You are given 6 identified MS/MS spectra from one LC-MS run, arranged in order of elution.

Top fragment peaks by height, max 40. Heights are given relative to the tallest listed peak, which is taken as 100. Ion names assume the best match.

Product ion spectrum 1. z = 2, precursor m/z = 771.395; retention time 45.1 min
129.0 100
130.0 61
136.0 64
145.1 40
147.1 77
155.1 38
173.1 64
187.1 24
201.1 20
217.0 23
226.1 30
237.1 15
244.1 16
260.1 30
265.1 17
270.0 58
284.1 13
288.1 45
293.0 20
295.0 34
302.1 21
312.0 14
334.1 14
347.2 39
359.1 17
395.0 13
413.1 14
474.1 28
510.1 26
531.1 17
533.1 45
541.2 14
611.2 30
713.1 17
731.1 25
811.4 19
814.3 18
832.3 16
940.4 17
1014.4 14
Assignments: 129.0 y1-H2O, 136.0 immonium Y, 145.1 a2, 147.1 y1, 155.1 b2-H2O, 173.1 b2, 260.1 y2, 270.0 b3-H2O, 288.1 b3, 347.2 y3, 359.1 b4, 474.1 b5, 510.1 y4, 611.2 y5, 731.1 b7, 811.4 y7, 814.3 b8-H2O, 832.3 b8, 940.4 y8, 1014.4 b10-H2O
Sequence: ATDADKETVTYSIK [99%]
Calculated monoisotopic mass: 1540.7621 Da
Neutral mass: 1540.775 Da

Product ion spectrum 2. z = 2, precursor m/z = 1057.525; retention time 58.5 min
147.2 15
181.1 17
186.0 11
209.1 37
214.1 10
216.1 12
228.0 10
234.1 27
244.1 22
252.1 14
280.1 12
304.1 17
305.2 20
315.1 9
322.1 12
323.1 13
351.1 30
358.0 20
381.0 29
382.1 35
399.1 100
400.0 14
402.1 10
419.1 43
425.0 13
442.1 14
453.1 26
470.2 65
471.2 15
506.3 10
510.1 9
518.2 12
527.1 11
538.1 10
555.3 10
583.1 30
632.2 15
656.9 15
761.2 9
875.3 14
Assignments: 147.2 y1, 216.1 y2-H2O, 234.1 y2 or a2, 244.1 b2-H2O, 305.2 y3, 381.0 b3-H2O, 382.1 b3-NH3, 399.1 b3, 400.0 b3 iso1, 402.1 y4-NH3, 419.1 y4, 442.1 a4, 453.1 b4-NH3, 470.2 b4, 471.2 b4 iso1, 518.2 y5, 555.3 a5, 583.1 b5, 632.2 y6, 761.2 y7, 875.3 y8
Sequence: FNHAISNLDNINENVNASK [99%]
Calculated monoisotopic mass: 2113.0188 Da
Source protein: Flagellin D (flaD, P0C6C6)
Position in protein: 315-333
Neutral mass: 2113.035 Da

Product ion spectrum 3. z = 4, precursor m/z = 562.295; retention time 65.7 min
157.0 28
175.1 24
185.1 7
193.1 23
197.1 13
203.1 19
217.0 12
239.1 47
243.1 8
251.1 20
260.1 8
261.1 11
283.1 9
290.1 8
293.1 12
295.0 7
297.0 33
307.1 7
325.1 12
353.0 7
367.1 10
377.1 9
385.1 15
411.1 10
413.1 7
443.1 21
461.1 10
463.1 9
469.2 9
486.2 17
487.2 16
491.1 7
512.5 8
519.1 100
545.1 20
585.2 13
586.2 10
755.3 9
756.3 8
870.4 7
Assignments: 175.1 a2, 193.1 y3^2, 203.1 b2, 260.1 b3, 293.1 y5^2, 367.1 y3-H2O, 385.1 y3, 469.2 y4-NH3, 486.2 y4, 585.2 y5, 755.3 y7
Sequence: SDGYSEGNKIVNINGLVTHTK [90%]
Calculated monoisotopic mass: 2245.1339 Da
Source protein: Uncharacterized protein ORF78 (ORF78, F1D1A0)
Position in protein: 42-62
Neutral mass: 2245.151 Da

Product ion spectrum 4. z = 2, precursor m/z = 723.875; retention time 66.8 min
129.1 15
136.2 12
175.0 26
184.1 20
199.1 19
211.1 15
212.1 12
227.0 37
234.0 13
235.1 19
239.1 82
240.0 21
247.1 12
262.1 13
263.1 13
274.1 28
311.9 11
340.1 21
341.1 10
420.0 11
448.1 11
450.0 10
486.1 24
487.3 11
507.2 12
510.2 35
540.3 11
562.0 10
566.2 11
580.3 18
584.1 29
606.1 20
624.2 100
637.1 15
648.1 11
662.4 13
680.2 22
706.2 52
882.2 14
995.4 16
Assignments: 129.1 y1-H2O, 211.1 b2, 234.0 y2, 340.1 b3, 420.0 y4, 507.2 y5, 566.2 b5
Sequence: LPEILSSAESADSK [90%]
Calculated monoisotopic mass: 1445.7250 Da
Source protein: Cyclic GMP-AMP synthase (dncV, Q9KVG7)
Position in protein: 373-386
Neutral mass: 1445.735 Da

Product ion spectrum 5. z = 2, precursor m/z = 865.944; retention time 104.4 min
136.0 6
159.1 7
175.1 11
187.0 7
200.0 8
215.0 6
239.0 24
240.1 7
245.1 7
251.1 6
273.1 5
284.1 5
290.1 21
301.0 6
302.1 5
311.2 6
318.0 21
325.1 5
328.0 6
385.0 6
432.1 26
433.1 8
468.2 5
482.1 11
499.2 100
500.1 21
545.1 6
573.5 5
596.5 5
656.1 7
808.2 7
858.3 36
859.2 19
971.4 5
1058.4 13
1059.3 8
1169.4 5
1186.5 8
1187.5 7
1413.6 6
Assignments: 159.1 immonium W, 175.1 y1, 290.1 a2, 301.0 b2-NH3, 318.0 b2, 385.0 y3-NH3, 432.1 b3, 433.1 b3 iso1, 482.1 y4-NH3, 499.2 y4, 500.1 y4 iso1, 545.1 b4, 656.1 b5-NH3, 858.3 y7, 859.2 y7 iso1, 971.4 y8, 1058.4 y9, 1059.3 y9 iso1, 1169.4 y10-NH3, 1186.5 y10, 1187.5 y10 iso1, 1413.6 y12
Sequence: MWNIQSIPFDPVQR [99%]
Calculated monoisotopic mass: 1729.8610 Da
Source protein: Uncharacterized protein ORF85 (ORF85, F1D1A7)
Position in protein: 1-14
Neutral mass: 1729.873 Da

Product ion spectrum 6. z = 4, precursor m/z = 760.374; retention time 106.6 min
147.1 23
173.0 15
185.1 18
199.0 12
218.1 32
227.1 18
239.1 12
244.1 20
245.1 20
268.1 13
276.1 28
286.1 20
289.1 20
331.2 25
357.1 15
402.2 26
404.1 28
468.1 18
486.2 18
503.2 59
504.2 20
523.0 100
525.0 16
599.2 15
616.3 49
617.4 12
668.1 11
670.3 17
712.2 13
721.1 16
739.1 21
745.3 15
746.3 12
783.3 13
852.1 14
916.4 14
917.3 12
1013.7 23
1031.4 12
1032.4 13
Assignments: 147.1 y1, 218.1 y2, 276.1 b2, 331.2 y3, 402.2 y4, 404.1 b3, 503.2 y5, 504.2 y5 iso1, 616.3 y6, 617.4 y6 iso1, 668.1 b5, 721.1 b6-H2O, 739.1 b6, 745.3 y7, 916.4 y9, 1031.4 y10
Sequence: DC[+57.0215]QYTALLEDKILAEDEDGNEITALAK [99%]
Calculated monoisotopic mass: 3037.4438 Da
Source protein: Putative major head protein (ORF122, F1D1E5)
Position in protein: 131-157
Neutral mass: 3037.467 Da

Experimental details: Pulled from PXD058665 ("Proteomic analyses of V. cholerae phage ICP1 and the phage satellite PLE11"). Organisms in this study: Vibrio cholerae O1 biovar El Tor str. N16961 and Vibrio phage ICP1_2006_E. Conditions of this sample: strain: ICP1_2006_Dha_E deltaCRISPR deltacas2-3; material: purified ICP1 virions; genotype: PLE-negative host; treatment: infection with ICP1_2006_Dha_E deltaCRISPR deltacas2-3 at MOI 2.5. Proteins were cut into peptides with trypsin. Precursors were fragmented using HCD; instrument: Orbitrap Fusion Lumos. The fragment scans are low resolution (about ±0.5 m/z).